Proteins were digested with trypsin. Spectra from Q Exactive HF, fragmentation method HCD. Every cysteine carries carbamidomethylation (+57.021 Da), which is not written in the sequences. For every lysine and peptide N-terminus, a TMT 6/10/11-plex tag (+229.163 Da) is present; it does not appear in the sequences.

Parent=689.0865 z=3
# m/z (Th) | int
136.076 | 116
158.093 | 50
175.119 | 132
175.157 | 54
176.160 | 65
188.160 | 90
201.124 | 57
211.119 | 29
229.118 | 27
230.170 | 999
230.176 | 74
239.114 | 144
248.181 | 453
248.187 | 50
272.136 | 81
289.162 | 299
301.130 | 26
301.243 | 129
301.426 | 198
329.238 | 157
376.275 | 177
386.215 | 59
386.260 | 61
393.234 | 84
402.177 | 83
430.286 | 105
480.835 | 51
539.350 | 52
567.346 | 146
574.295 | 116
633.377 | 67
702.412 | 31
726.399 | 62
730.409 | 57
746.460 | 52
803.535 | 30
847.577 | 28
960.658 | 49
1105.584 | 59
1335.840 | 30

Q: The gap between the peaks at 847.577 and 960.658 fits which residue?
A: Delta = 113.081; match: leucine or isoleucine (L/I) (residue mass 113.084).

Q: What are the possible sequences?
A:
#1 VTHYFIDLNKK [99%]

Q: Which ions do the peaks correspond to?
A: [(136.076, "immonium Y"), (230.170, "tag ion"), (301.243, "a1+"), (329.238, "b1+"), (376.275, "y1+"), (402.177, "internal THY"), (430.286, "b2+"), (480.835, "y4++"), (539.350, "a3+"), (567.346, "b3+"), (702.412, "a4+"), (730.409, "b4+"), (847.577, "y3+"), (960.658, "y4+"), (1105.584, "b7+"), (1335.840, "y7+")]

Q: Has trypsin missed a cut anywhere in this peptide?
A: It contains 1, located after K10.